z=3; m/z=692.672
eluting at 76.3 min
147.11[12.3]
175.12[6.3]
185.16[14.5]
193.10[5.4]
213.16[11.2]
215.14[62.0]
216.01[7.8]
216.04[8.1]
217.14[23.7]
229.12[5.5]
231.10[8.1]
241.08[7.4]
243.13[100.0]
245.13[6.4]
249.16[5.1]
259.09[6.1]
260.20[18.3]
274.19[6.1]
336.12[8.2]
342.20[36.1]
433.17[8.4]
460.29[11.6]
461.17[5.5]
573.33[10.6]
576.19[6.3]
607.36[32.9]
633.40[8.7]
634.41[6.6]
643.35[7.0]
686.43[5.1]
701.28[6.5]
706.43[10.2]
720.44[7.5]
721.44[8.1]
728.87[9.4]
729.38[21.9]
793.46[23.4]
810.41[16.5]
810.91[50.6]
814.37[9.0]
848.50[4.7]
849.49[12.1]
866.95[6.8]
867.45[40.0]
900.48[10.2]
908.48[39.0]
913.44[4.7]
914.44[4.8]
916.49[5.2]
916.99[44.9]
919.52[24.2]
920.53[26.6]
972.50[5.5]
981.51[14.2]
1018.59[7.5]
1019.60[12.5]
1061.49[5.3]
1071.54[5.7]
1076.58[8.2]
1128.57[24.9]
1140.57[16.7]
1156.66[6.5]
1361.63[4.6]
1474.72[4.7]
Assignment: TC[Carbamidomethyl]EMGGLLVNTPEEPTLSK
Chance of being right: 0.60
Also possible: something unlisted [0.40]
Neutral mass: 2074.994 Da
Peak identities: {"147.11": "y1", "900.48": "y8"}
Probable co-eluting peptide: IEVLYGDEHVAQSPYILK/3 at m/z 692.03, with b2 243.13, y2 260.20, b3 342.20, y5 633.40, y8 919.52, y9 1018.59

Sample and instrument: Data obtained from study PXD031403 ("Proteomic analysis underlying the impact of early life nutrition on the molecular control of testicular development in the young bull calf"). Biological source: Bos taurus. Recorded for this sample: material: testes parenchyma. Enzyme used for proteolysis: trypsin. Acquired on Q Exactive with HCD.